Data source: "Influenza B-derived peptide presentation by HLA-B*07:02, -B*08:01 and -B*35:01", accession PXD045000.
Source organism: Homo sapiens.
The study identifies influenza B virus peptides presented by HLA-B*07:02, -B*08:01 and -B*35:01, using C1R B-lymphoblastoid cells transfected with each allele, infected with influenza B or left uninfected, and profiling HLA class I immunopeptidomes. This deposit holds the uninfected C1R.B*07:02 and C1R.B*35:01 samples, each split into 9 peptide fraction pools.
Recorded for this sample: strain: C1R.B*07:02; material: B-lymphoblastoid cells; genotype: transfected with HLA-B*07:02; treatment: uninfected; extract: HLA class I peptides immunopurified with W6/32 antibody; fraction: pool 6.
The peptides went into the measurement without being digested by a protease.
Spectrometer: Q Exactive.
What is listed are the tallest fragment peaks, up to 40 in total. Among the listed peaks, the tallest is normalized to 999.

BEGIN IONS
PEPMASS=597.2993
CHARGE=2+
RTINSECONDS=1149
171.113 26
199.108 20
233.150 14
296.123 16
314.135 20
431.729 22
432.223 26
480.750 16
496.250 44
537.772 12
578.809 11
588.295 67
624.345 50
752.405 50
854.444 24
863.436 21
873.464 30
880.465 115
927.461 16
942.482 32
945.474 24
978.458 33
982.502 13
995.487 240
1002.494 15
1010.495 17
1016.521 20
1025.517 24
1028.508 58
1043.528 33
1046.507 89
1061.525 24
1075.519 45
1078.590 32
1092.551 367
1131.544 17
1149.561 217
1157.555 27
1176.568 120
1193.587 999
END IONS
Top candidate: TPDQQKRSSF
Probability correct: 0.99
Molecular formula: C50H80N16O18; Precursor mass error: +0.3 ppm; Intensity explained: 75%; Cleavages seen: 8 of 9; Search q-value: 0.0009; Source protein: Ras-related protein Rab-8A (RAB8A, P61006); Position in protein: 192-201; Precursor neutral mass: 1192.584 Da
Ions assigned: 496.250 (y4); 624.345 (y5); 752.405 (y6); 880.465 (y7); 995.487 (y8); 1092.551 (y9); 199.108 (b2); 314.135 (b3); 854.444 (b7); 1028.508 (b9); 863.436 (y7-17); 431.729 (y7-18(2+)); 432.223 (y7-17(2+)); 978.458 (y8-17); 1075.519 (y9-17); 537.772 (y9-18(2+)); 296.123 (b3-18); 1010.495 (b9-18); 171.113 (a2); 588.295 (precursor-18(2+)); 1193.587 (precursor)